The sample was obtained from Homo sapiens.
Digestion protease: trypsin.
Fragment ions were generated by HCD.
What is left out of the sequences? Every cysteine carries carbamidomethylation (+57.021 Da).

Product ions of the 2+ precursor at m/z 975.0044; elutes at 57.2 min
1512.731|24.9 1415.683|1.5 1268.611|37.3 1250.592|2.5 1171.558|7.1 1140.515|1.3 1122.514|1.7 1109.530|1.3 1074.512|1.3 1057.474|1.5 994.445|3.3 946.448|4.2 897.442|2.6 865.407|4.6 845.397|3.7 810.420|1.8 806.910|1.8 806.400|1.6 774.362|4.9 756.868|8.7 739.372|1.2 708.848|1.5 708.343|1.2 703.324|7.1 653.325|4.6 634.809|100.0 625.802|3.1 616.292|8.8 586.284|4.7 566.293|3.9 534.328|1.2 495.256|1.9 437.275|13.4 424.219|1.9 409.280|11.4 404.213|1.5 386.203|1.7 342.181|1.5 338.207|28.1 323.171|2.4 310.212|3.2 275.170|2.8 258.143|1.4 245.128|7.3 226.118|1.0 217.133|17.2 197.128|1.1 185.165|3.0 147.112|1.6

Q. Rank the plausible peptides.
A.
1. (pyro)-QILVPFPPQTAASPDEQK | very strong, 99%

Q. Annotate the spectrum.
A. y1 (147.112); a2 (197.128); int. PF-CO (217.133); int. PQ (226.118); int. PF (245.128); y2-NH3 (258.143); y2 (275.170); a3 (310.212); int. PPQ (323.171); b3 (338.207); int. PFP (342.181); y3-H2O (386.203); y3 (404.213); a4 (409.280); int. PPQT (424.219); b4 (437.275); int. PPQTA (495.256); b5 (534.328); int. PPQTAA (566.293); y11(2+) (586.284); y5 (616.292); y12-H2O(2+) (625.802); y12(2+) (634.809); y6 (703.324); y13(2+) (708.343); y13(2+) iso1 (708.848); y14(2+) (756.868); y7 (774.362); y15(2+) (806.400); y8 (845.397); y9 (946.448); y10-NH3 (1057.474); y10 (1074.512); y11 (1171.558); y12-H2O (1250.592); y12 (1268.611); y13 (1415.683); y14 (1512.731)

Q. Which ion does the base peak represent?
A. m/z 634.809 is identified as y12(2+), representing the last 12 residues (PPQTAASPDEQK), charge 2+.

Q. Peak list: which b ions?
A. b3, b4 and b5.

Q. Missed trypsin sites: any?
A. None.

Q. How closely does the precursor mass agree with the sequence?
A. The calculated m/z equals 975.0044; accordingly, the error equals 0.0 ppm.